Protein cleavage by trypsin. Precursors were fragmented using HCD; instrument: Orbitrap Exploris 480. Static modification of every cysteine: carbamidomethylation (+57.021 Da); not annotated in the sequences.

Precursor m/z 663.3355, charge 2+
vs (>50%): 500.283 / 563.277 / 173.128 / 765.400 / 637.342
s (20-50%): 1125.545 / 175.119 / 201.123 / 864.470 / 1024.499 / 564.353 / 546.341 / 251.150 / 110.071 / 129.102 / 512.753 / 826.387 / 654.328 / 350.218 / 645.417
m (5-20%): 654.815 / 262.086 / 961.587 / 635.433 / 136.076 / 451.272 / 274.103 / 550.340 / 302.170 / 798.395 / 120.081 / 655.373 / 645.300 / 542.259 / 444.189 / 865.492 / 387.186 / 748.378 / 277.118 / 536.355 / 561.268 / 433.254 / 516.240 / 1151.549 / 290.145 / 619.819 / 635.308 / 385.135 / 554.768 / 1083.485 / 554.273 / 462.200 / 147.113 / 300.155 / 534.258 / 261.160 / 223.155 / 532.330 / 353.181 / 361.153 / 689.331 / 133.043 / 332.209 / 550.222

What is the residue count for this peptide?
11 amino acid residues.

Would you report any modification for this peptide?
Negative.

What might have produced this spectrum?
* SLTCVQHPLDR (prob. 0.99)

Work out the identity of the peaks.
imm. H (110.071) | imm. C(cam) (133.043) | a2+ (173.128) | y1+ (175.119) | b2+ (201.123) | int(TC) (262.086) | y2+ (290.145) | b3+ (302.170) | int(TCV) (361.153) | b4-H2O+ (444.189) | b4+ (462.200) | y4+ (500.283) | y8++ (512.753) | y9-H2O++ (554.273) | y9-NH3++ (554.768) | b5+ (561.268) | y9++ (563.277) | y10++ (619.819) | y5+ (637.342) | precursor-H2O++ (654.328) | b6+ (689.331) | y6-NH3+ (748.378) | y6+ (765.400) | a7+ (798.395) | b7+ (826.387) | y7+ (864.470) | y8+ (1024.499) | y9+ (1125.545) | b10+ (1151.549)